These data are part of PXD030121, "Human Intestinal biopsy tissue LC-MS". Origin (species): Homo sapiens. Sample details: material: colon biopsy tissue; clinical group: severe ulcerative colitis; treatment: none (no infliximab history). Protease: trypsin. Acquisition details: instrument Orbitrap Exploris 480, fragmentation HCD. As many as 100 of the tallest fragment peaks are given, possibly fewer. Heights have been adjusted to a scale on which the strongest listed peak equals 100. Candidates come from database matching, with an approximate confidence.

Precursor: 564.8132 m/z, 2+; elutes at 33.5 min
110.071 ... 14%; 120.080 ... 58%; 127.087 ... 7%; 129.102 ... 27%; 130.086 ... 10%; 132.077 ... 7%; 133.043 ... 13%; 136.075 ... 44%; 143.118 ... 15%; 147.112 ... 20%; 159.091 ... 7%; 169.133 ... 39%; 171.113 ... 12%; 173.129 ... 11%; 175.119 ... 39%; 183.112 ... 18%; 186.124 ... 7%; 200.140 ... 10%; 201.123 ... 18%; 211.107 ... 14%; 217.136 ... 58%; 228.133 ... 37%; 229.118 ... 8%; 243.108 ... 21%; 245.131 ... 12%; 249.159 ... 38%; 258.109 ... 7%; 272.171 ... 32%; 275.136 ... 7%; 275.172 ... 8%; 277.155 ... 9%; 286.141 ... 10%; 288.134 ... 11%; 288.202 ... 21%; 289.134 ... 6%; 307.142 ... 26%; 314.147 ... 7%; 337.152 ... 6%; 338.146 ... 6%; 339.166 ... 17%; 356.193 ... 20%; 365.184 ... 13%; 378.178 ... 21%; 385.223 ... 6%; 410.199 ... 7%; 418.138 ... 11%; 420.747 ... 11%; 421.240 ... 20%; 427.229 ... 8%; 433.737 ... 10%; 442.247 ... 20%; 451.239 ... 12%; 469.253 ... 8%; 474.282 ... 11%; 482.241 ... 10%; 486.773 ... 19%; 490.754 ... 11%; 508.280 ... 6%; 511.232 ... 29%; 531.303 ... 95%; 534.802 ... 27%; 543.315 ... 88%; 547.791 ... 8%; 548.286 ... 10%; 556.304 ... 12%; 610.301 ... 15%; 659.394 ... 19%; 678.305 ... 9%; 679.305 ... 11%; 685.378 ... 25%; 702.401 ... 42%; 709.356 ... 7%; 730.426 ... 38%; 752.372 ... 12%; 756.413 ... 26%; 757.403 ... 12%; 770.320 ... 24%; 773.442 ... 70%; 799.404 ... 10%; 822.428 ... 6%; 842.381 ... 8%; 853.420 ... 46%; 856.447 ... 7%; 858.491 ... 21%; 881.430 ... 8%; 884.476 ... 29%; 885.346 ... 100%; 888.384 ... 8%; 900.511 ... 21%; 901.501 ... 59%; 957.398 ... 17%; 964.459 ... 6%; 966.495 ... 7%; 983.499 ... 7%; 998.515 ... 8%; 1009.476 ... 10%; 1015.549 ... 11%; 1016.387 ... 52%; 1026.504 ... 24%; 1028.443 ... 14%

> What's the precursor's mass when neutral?
The value is 1127.612 Da, the product of (m/z − 1.00728) and 2.

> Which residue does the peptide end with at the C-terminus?
R, that is, arginine.

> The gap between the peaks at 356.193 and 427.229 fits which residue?
Peak-to-peak difference 71.036; matches alanine (A), residue mass 71.037.

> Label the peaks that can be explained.
175.119 (y(1)) | 288.202 (y(2)) | 474.282 (y(3)) | 531.303 (y(4)) | 702.401 (y(5)) | 773.442 (y(6)) | 901.501 (y(7)) | 1015.549 (y(8)) | 508.280 (y(8)++) | 228.133 (b(2)) | 356.193 (b(3)) | 427.229 (b(4)) | 685.378 (y(5)-NH3) | 756.413 (y(6)-NH3) | 884.476 (y(7)-NH3) | 998.515 (y(8)-NH3) | 211.107 (b(2)-NH3) | 339.166 (b(3)-NH3) | 410.199 (b(4)-NH3) | 469.253 (b(8)-NH3++) | 200.140 (a(2)) | 556.304 (p-NH3++) | 314.147 (internal-NQA) | 159.091 (immonium W)

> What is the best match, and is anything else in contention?
LNQAK[+43.0058]GWLR
Reliability: 0.90

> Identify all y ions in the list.
y1, y2, y3, y4, y5, y6, y7 and y8.

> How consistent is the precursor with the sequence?
Calculated m/z: 564.8173; error: -7.2 ppm.

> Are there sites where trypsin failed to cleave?
Zero missed sites.

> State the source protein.
Vinculin (VCL, P18206), residues 277 to 285.